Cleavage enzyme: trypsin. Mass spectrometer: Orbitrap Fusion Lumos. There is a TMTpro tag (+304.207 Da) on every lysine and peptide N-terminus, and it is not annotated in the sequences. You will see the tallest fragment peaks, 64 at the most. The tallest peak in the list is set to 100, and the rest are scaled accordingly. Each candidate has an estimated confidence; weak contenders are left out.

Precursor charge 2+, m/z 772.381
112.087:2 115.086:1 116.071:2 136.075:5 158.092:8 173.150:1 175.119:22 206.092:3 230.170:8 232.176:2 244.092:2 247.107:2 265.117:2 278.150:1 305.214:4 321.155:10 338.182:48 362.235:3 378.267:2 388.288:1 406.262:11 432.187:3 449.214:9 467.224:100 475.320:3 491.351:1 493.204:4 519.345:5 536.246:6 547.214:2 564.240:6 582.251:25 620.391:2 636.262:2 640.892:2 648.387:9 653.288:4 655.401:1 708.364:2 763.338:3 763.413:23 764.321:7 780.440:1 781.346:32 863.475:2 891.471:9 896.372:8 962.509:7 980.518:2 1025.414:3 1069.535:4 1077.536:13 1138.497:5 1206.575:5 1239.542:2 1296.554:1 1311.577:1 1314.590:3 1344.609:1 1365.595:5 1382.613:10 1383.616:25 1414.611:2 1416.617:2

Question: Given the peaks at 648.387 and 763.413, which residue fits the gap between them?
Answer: The spacing comes out at 115.026. That corresponds to aspartate (D), residue mass 115.027.

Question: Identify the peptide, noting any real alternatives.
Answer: TLEDQAN[Deamidated]EYR (prob. 99%)

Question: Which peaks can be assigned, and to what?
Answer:
* 467.224 = y3+
* 338.182 = y2+
* 781.346 = y6+
* 582.251 = y4+
* 763.413 = b4+
* 175.119 = y1+
* 1077.536 = b7+
* 406.262 = b1+
* 321.155 = y2-NH3+
* 891.471 = b5+
* 449.214 = y3-H2O+
* 648.387 = b3+
* 158.092 = y1-NH3+
* 896.372 = y7+
* 764.321 = y6-NH3+
* 962.509 = b6+
* 564.240 = y4-H2O+
* 136.075 = immonium Y
* 519.345 = b2+
* 1206.575 = b8+
* 1138.497 = y9+
* 305.214 = tag ion
* 653.288 = y5+
* 763.338 = y6-H2O+
* 1025.414 = y8+
* 863.475 = a5+
* 378.267 = a1+
* 112.087 = immonium R-NH3
* 636.262 = y5-NH3+
* 620.391 = a3+
* 244.092 = int. DQ
* 491.351 = a2+

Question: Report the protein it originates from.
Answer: Myosin-6 (Myh6, Q02566), residues 1253 to 1262.

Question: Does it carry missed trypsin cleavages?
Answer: None were missed.

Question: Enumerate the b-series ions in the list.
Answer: b1, b2, b3, b4, b5, b6, b7 and b8.